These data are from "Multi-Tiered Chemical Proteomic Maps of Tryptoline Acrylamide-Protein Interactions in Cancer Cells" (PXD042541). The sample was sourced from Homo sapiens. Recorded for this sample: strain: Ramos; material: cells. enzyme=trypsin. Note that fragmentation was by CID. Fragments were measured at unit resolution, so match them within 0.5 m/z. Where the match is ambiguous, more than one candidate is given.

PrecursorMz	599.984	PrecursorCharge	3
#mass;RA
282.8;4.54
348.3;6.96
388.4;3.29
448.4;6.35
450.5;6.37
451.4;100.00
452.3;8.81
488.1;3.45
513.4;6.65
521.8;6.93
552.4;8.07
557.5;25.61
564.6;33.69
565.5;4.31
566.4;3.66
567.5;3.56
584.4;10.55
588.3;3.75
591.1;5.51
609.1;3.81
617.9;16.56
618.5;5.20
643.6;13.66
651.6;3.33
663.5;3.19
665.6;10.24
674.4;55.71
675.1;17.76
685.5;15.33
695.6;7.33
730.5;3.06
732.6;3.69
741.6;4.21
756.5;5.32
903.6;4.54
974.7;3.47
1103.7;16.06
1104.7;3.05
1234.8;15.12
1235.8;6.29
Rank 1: SNDPVATAFAEMLK(tmtpro)
Confidence: 0.99
Molecular formula: C73[13C]7H129N17[15N]2O25S
Theoretical neutral mass: 1796.9303 Da
Share of listed intensity explained: 84%
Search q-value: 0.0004
Source protein: Tropomodulin-3 (TMOD3, Q9NYL9)
Organism: Homo sapiens
Matched peaks: 451.4 y1, 564.6 y2, 282.8 y2²⁺, 695.6 y3, 348.3 y3²⁺, 448.4 y5²⁺, 557.5 y7²⁺, 643.6 y9²⁺, 741.6 y11²⁺, 513.4 b5, 584.4 b6, 685.5 b7, 756.5 b8, 903.6 b9, 974.7 b10, 488.1 b10²⁺, 1103.7 b11, 552.4 b11²⁺, 1234.8 b12, 617.9 b12²⁺, 674.4 b13²⁺, 732.6 y11-H2O²⁺, 609.1 b12-H2O²⁺, 665.6 b13-H2O²⁺, 565.5 y2 iso1, 1104.7 b11 iso1, 1235.8 b12 iso1